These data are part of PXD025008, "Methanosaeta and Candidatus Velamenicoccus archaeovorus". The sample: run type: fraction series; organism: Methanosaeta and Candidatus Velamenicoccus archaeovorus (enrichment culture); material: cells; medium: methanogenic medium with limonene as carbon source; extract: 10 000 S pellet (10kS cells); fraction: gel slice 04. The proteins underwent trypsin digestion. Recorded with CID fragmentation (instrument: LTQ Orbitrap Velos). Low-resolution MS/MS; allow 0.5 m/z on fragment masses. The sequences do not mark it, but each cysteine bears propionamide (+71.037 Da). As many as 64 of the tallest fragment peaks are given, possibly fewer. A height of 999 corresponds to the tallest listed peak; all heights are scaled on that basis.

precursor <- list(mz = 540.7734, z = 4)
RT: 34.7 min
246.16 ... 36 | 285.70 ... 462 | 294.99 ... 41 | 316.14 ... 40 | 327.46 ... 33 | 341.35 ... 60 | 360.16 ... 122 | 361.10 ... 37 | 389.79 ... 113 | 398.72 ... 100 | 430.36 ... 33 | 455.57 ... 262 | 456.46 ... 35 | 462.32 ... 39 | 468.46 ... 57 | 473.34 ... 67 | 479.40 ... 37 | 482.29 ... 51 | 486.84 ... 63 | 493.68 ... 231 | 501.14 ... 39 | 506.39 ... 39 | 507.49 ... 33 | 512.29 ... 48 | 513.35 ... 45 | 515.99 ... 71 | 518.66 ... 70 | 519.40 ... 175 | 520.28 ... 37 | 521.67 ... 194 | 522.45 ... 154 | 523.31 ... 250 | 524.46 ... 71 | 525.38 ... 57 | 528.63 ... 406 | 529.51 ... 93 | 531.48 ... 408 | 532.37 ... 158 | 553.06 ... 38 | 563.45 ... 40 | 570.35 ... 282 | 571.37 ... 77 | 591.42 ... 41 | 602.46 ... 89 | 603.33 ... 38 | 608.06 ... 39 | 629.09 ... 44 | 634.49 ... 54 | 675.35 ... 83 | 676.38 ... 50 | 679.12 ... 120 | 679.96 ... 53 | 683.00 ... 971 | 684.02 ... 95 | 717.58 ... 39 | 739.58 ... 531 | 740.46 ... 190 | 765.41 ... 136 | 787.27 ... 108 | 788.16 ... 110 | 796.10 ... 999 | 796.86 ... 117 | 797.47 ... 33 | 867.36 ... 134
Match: RGM[+15.9949]TGYNPYVHAGGIPLGQR (0.99)
Chemical formula: C94H146N30O27S | Monoisotopic mass: 2159.0694 Da | Mass error: -2.3 ppm | Bonds covered: 10 of 19 | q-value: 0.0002 | Residues whose order the peaks leave open: R1-T4, Y6-N7, V10-A12, G18-R20
Labelled peaks: 360.16 is y3; 473.34 is y4; 570.35 is y5; 285.70 is y5++; 797.47 is y8; 634.49 is y12++; 683.00 is y13++; 462.32 is b4; 519.40 is b5; 398.72 is b7++; 528.63 is b9++; 739.58 is b14++; 796.10 is b15++; 455.57 is b12+++ or y13+++; 493.68 is y14+++ or b14+++; 520.28 is b5 isotope; 571.37 is y5 isotope